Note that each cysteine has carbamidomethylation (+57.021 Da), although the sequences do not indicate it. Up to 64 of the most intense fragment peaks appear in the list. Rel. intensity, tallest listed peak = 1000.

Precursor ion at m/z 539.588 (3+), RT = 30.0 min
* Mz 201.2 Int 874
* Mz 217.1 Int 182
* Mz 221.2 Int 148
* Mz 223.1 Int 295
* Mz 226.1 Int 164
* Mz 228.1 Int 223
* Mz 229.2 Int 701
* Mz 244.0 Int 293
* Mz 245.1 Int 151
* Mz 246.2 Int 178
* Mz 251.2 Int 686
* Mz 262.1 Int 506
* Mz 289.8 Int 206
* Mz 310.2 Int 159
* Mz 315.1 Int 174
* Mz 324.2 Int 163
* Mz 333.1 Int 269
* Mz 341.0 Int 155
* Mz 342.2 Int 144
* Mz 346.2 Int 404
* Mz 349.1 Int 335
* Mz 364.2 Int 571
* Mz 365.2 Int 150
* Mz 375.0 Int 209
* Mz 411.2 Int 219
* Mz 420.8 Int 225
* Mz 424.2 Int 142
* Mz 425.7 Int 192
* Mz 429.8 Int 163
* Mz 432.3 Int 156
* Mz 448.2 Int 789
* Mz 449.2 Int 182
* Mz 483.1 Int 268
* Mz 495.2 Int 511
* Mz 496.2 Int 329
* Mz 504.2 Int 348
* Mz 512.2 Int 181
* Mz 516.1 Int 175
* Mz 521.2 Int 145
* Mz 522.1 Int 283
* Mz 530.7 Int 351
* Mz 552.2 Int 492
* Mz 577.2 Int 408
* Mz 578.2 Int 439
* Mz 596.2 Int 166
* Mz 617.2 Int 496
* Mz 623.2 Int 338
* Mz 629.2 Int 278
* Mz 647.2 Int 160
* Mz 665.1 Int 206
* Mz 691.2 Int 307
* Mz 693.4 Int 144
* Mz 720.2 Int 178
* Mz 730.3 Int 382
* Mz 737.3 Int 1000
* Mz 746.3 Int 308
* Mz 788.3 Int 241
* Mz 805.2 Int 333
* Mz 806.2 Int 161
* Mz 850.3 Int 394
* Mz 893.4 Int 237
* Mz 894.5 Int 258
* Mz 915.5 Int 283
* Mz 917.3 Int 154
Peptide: HLIMTSENNEWSR, 99%
Modified residues: none
Organism: Bacillus subtilis
Precursor neutral mass: 1615.742 Da
Fragment matches: {"y2 +SR": 262.1, "y3 +W": 448.2, "y4 +E": 577.2, "y5 +N": 691.2, "y6 +N": 805.2, "b2 +HL": 251.2, "b3 +I": 364.2, "b4 +M": 495.2, "b5 +T": 596.2, "b9^2": 521.2, "y2-H2O": 244.0, "y7-NH3": 917.3, "b5-H2O": 578.2, "b6-H2O^2": 333.1, "a2": 223.1, "y5^2 or b3-H2O": 346.2, "b3+i": 365.2, "y3+i": 449.2, "y6+i": 806.2}

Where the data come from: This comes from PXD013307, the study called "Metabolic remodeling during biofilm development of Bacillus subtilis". Sample species: Bacillus subtilis subsp. subtilis NCIB 3610 = ATCC 6051 = DSM 10. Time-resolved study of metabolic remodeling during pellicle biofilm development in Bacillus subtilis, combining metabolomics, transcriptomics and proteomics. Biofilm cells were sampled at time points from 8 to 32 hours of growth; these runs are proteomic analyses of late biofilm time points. Sample conditions: strain: NCIB 3610; material: pellicle biofilm cells; time: 28 h. Protein digestion was performed with trypsin. These are HCD spectra. The fragment scans are low resolution (about ±0.5 m/z).